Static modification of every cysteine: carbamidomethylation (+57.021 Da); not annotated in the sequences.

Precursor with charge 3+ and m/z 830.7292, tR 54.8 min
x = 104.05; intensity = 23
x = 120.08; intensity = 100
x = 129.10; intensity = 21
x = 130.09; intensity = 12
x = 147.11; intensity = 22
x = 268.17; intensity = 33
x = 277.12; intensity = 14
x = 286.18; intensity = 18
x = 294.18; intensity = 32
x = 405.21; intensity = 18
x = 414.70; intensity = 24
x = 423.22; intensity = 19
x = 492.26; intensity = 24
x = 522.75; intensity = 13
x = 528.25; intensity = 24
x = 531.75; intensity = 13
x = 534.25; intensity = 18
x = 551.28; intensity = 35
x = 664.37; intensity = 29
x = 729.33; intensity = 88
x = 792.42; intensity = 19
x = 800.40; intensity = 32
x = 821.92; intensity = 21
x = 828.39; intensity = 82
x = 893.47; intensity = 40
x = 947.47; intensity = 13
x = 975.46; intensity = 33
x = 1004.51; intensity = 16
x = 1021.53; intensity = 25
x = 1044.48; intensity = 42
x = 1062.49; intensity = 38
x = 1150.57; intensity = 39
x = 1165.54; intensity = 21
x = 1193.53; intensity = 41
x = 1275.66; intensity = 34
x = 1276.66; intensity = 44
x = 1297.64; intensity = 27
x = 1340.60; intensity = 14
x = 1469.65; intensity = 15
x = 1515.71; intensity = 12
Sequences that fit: {"RAGGAN(+0.98)SNVFSMFEQTQIQEFK": "fairly confident, 90%"}
Modified residues: deamidation on N6; Elemental formula: C108H164N30O36S; Calculated monoisotopic mass: 2489.1645 Da; Backbone bonds with an ion: 15 of 21; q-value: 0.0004; Protein: Myosin regulatory light chain 2, ventricular/cardiac muscle isoform (MYL2, P10916); Residues: 9-30; Neutral mass: 2489.166 Da; Stretches of unproven order: R1-N6, S7-N8
Marked peaks:
104.05,imm. M
120.08,imm. F
129.10,y1-18
130.09,y1-17
147.11,y1
277.12,internal-FE
294.18,y2
405.21,y3-18
414.70,b9^2
423.22,y3
522.75,b11-18^2
528.25,b6
531.75,b11^2
534.25,y4-17
551.28,y4
664.37,y5
729.33,b8
792.42,y6
800.40,a9
828.39,b9
893.47,y7
947.47,a10
975.46,b10
1004.51,y8-17
1021.53,y8
1044.48,b11-18
1062.49,b11
1150.57,y9
1165.54,a12
1193.53,b12
1297.64,y10
1340.60,b13
1469.65,b14
1515.71,y12

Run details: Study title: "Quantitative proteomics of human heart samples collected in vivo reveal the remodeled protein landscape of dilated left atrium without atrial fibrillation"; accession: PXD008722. Origin (species): Homo sapiens. The proteins were cleaved with trypsin. Note that the data were acquired on Q Exactive with HCD fragmentation.